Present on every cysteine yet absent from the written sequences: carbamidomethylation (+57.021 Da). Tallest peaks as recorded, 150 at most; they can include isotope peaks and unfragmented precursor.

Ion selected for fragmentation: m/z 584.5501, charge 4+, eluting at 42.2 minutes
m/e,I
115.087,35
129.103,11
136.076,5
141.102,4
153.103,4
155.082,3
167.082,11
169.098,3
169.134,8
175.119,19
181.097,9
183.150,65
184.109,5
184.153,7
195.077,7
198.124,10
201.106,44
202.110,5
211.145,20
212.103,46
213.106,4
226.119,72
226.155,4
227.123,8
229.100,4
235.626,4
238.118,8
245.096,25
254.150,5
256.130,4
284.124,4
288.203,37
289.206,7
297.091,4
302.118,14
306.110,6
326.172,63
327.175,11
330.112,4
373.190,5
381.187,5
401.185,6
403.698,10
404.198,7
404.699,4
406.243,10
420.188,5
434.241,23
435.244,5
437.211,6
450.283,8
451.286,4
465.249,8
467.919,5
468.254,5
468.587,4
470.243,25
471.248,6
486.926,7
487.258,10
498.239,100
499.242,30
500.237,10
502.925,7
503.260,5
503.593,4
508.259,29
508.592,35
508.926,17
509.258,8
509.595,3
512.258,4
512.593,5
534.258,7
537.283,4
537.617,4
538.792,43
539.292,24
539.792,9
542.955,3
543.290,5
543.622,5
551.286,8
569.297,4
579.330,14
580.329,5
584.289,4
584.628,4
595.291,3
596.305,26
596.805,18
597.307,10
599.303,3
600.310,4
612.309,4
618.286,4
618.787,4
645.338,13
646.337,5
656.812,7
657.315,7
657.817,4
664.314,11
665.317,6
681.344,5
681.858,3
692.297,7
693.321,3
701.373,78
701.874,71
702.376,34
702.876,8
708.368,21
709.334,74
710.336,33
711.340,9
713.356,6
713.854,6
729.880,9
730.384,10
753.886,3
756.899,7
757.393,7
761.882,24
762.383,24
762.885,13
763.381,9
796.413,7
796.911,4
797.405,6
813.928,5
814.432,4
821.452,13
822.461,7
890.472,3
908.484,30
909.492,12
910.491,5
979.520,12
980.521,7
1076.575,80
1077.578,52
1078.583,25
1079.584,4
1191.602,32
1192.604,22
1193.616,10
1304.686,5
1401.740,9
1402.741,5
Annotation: 141.10 (int. PA-CO) | 155.08 (int. GP) | 169.10 (int. PA) | 175.12 (y(1)) | 181.10 (b(2)-CH4SO) | 183.15 (int. PI-CO) | 184.11 (int. PN-CO) | 184.15 (int. PI-CO 13C) | 198.12 (int. PQ-CO) | 211.15 (int. PI) | 212.10 (int. PN) | 213.11 (int. PN 13C) | 226.12 (int. PQ) | 227.12 (int. PQ 13C) | 238.12 (b(3)-CH4SO) | 245.10 (b(2)) | 254.15 (int. GPV) | 256.13 (int. PAS) | 284.12 (int. DPA) | 302.12 (b(3)) | 326.17 (int. PID) | 327.18 (int. PID 13C) | 401.19 (int. M[+15.9949]GPV) | 434.24 (b(5)-CH4SO) | 435.24 (b(5)-CH4SO 13C) | 437.21 (int. PNPQ) | 450.28 (y(3)) | 451.29 (y(3) 13C) | 467.92 (y(12)^3) | 468.25 (y(12)^3 13C) | 468.59 (y(12)^3 13C2) | 470.24 (a(5)) | 471.25 (a(5) 13C) | 498.24 (b(5)) | 499.24 (b(5) 13C) | 534.26 (int. EEFK) | 538.79 (y(9)^2) | 539.29 (y(9)^2 13C) | 539.79 (y(9)^2 13C2) | 542.96 (y(14)^3) | 543.29 (y(14)^3 13C) | 543.62 (y(14)^3 13C2) | 551.29 (int. PQPID) | 579.33 (y(4)) | 580.33 (y(4) 13C) | 595.29 (b(6)) | 596.31 (y(10)^2) | 596.81 (y(10)^2 13C) | 597.31 (y(10)^2 13C2) | 645.34 (b(7)-CH4SO) | 646.34 (b(7)-CH4SO 13C) | 681.34 (a(7)) | 701.37 (y(12)^2) | 701.87 (y(12)^2 13C) | 702.38 (y(12)^2 13C2) | 702.88 (y(12)^2 13C3) | 708.37 (y(5)) | 709.33 (b(7)) | 710.34 (b(7) 13C) | 711.34 (b(7) 13C2) | 813.93 (y(14)^2) | 814.43 (y(14)^2 13C) | 821.45 (y(6)) | 822.46 (y(6) 13C) | 890.47 (y(7)-H2O) | 908.48 (y(7)) | 909.49 (y(7) 13C) | 910.49 (y(7) 13C2) | 979.52 (y(8)) | 980.52 (y(8) 13C) | 1076.58 (y(9)) | 1077.58 (y(9) 13C) | 1078.58 (y(9) 13C2) | 1079.58 (y(9) 13C3) | 1191.60 (y(10)) | 1192.60 (y(10) 13C) | 1193.62 (y(10) 13C2) | 1304.69 (y(11)) | 1401.74 (y(12)) | 1402.74 (y(12) 13C)
Top candidate: PM[+15.9949]GPVPNPQPIDPASLEEFKR - 99%
PTMs: oxidation on M2 | Calculated monoisotopic mass: 2334.1678 Da | Intensity explained: 71% | Bonds covered: 16 of 20 | Source protein: Plasmalemma vesicle-associated protein (PLVAP, Q9BX97) | Residues: 403-423 | Measured neutral mass: 2334.171 Da | Stretches of unproven order: P1-M2, P4-V5, P8-Q9, F19-K20

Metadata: The specimen is from Homo sapiens. Proteins were proteolysed with trypsin. Precursors were fragmented using HCD.